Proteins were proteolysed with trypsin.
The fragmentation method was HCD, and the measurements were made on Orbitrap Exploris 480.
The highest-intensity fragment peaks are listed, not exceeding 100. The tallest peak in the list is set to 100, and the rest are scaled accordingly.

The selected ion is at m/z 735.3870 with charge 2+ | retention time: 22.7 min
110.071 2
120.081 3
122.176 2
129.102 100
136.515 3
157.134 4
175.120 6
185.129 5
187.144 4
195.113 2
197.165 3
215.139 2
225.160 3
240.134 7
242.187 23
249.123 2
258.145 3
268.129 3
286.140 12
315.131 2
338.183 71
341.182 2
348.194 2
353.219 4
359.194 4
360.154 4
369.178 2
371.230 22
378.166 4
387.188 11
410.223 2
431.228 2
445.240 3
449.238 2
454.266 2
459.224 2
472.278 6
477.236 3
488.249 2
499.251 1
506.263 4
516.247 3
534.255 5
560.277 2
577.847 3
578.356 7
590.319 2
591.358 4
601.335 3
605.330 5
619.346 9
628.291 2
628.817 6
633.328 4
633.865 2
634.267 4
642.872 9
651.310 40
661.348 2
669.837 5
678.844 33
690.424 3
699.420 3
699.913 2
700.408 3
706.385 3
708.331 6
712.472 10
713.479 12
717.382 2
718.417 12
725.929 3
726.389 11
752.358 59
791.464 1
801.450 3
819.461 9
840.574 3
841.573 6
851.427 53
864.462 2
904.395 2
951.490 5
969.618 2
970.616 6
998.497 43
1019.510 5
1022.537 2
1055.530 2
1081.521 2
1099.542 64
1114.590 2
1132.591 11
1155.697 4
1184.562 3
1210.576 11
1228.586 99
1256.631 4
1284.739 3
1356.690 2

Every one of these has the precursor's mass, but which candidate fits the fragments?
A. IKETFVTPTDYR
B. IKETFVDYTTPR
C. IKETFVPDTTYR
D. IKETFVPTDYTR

Candidate A: IKETFVTPTDYR.

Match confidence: 99%
Peak identities:
120.081 → immonium F
175.120 → y1
225.160 → b2-NH3
240.134 → int KE-H2O
242.187 → b2
249.123 → int TF
258.145 → int KE
338.183 → y2
341.182 → int KET-H2O
348.194 → int TFV
353.219 → b3-H2O
359.194 → int KET
360.154 → int ETF-H2O
371.230 → b3
378.166 → int ETF
449.238 → int TFVT
454.266 → b4-H2O
472.278 → b4
477.236 → int ETFV
506.263 → int KETF
601.335 → b5-H2O
619.346 → b5
651.310 → y5
669.837 → y11-H2O^2
678.844 → y11^2
690.424 → a6
700.408 → b6-H2O
718.417 → b6
752.358 → y6
791.464 → a7
801.450 → b7-H2O
819.461 → b7
851.427 → y7
998.497 → y8
1099.542 → y9
1132.591 → b10
1210.576 → y10-H2O
1228.586 → y10
1356.690 → y11